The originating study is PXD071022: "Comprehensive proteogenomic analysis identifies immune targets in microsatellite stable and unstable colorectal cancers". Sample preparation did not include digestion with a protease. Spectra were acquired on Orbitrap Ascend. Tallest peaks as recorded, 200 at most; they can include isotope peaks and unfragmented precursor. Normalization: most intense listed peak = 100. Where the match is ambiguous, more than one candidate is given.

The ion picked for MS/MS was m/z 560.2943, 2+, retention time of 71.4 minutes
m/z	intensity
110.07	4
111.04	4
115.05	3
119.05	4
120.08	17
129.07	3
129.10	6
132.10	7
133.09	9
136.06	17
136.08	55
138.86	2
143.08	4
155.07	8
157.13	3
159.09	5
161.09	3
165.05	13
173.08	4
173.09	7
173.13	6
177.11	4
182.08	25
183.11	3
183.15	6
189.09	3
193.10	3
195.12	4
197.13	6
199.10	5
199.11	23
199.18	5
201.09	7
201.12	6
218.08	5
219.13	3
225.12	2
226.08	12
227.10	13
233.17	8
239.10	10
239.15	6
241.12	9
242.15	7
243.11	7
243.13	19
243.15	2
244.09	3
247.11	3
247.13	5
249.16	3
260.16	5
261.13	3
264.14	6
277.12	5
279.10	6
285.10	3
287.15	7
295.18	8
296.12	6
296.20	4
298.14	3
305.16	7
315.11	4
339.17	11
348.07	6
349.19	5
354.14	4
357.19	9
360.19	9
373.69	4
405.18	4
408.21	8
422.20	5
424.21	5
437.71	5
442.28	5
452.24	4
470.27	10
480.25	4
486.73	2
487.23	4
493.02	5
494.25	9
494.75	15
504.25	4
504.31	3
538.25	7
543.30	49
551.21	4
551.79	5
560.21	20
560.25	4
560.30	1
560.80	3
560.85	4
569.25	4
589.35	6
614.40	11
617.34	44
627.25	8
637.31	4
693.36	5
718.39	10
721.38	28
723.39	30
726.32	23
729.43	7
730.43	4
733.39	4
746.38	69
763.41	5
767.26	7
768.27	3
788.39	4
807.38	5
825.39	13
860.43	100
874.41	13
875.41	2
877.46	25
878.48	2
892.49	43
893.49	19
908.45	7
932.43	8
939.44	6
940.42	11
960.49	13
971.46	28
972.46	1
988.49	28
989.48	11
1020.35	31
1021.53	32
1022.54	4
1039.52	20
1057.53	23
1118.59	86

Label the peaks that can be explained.
- 132.10: y1 +L
- 260.16: y2 +Q
- 763.41: y6
- 201.09: b2 +AE
- 357.19: b3 +R
- 470.27: b4 +L
- 617.34: b5 +F
- 746.38: b6 +E
- 373.69: b6^2
- 860.43: b7 +N
- 988.49: b8 +Q
- 494.75: b8^2
- 242.15: y2-H2O
- 243.13: y2-NH3
- 422.20: b7-NH3^2
- 971.46: b8-NH3
- 173.09: a2
- 442.28: a4
- 589.35: a5
- 718.39: a6
- 960.49: a8
- 120.08: immonium F
- 972.46: b8-NH3 M+1

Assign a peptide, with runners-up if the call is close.
  AERLFENQL - very high
Likely also present: PEYDGRGVLI/2 at m/z 559.80, with b2 227.10, y6 614.40, y7 729.43, b8 874.41, y8 892.49, y9 1021.53